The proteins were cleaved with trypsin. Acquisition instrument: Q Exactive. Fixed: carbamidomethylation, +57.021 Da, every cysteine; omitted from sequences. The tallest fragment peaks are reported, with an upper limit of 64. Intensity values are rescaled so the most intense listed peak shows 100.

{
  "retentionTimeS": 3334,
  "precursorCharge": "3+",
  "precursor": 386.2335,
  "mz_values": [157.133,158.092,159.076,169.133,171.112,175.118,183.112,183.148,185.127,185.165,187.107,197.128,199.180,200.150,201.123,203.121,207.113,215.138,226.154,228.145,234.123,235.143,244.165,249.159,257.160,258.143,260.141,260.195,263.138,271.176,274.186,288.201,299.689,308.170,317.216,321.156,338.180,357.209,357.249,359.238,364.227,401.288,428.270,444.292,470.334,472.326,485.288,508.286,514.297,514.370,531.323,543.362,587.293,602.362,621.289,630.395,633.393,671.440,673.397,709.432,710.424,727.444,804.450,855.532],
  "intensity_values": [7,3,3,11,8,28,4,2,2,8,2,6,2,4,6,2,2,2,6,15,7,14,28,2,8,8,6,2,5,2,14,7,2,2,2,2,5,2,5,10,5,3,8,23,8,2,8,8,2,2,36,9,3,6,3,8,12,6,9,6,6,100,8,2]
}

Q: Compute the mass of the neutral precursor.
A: Evaluating 3 × (m/z − 1.00728) gives 1155.679 Da.

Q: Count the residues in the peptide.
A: The peptide is 11 residues long.

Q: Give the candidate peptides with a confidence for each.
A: LGMKPVSGIVR
Probability: 0.99
Alternative assignments: none in contention

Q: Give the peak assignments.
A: [(727.444, "y7"), (531.323, "y5"), (175.118, "y1"), (444.292, "y4"), (274.186, "y2"), (169.133, "internal PV-CO"), (630.395, "y6"), (258.143, "internal SGI"), (171.112, "b2"), (257.160, "y2-NH3"), (428.270, "y8²⁺"), (260.141, "internal MK"), (197.128, "internal PV"), (226.154, "internal KP"), (710.424, "y7-NH3"), (709.432, "y7-H2O"), (364.227, "y7²⁺"), (158.092, "y1-NH3"), (187.107, "internal VS"), (514.297, "y5-NH3"), (855.532, "y8"), (207.113, "b4-NH3²⁺"), (357.209, "internal VSGI")]

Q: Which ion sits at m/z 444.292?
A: The ion at m/z 444.292 is y4, corresponding to the last 4 residues (GIVR), charge 1+.